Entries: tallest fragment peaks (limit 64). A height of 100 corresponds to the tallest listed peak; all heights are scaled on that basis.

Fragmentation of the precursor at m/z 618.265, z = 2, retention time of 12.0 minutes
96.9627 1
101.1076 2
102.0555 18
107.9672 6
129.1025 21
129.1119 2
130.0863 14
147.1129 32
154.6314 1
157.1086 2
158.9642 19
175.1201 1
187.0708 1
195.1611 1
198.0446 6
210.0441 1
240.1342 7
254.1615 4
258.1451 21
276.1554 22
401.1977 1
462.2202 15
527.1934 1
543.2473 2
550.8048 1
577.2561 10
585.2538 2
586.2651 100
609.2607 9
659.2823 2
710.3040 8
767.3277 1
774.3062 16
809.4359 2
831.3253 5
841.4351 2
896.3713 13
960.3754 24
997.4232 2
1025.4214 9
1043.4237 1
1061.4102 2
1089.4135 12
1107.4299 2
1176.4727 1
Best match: RPM[Oxidation]EEDGEEK (very strong)
Order not shown by the fragments: R1-P2
Marked peaks:
K immonium 101.11
E immonium 102.06
y1-H2O 129.10
a1 129.11
y1-NH3 130.09
y1 147.11
int(GE) 187.07
b2 254.16
y2-H2O 258.15
y2 276.16
b3 401.20
y4 462.22
p-CH4SO++ 586.27
p-H2O++ 609.26
b5 659.28
b7-CH4SO 767.33
b6 774.31
b7 831.33
b8-CH4SO 896.37
b8 960.38
b9-CH4SO 1025.42
y9-H2O 1061.41
b9 1089.41

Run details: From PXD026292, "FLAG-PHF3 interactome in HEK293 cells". Sample organism: Homo sapiens. Proteolytic enzyme: trypsin. The peptide ions were fragmented by HCD; the mass spectrometer was Q Exactive.